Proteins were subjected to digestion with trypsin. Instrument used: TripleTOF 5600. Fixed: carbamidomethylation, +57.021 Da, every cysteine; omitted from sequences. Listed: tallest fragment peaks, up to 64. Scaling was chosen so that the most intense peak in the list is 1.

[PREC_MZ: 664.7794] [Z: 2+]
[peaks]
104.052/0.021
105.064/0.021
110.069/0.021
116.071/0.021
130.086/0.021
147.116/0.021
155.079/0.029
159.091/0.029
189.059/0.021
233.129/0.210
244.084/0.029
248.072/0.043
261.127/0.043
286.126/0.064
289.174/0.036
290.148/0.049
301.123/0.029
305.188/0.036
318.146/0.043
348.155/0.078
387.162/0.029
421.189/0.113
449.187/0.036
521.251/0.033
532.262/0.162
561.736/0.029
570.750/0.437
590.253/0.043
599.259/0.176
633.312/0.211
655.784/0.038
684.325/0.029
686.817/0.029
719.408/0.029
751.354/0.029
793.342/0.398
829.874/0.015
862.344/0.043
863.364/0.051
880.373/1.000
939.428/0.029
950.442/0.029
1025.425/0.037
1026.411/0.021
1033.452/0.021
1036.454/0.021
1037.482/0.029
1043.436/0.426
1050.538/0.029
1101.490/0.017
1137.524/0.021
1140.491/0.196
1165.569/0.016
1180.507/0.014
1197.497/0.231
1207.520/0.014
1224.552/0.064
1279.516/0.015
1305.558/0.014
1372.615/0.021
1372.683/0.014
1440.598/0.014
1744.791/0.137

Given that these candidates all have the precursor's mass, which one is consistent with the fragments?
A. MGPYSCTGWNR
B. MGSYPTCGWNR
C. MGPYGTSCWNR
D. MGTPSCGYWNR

The answer is A. b and y ion matches: 10 for A, 6 for B, 8 for C and 4 for D.

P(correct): 0.99
Peaks accounted for:
ion	m/z
imm M	104.052
imm W	159.091
internal SC	248.072
b(3)	286.126
internal GPY	318.146
internal PYS	348.155
a(4)	421.189
b(4)	449.187
y(4)	532.262
y(9)^2	570.750
y(10)-18^2	590.253
y(10)^2	599.259
y(5)	633.312
y(6)	793.342
y(7)	880.373
y(8)-18	1025.425
y(8)-17	1026.411
y(8)	1043.436
y(9)	1140.491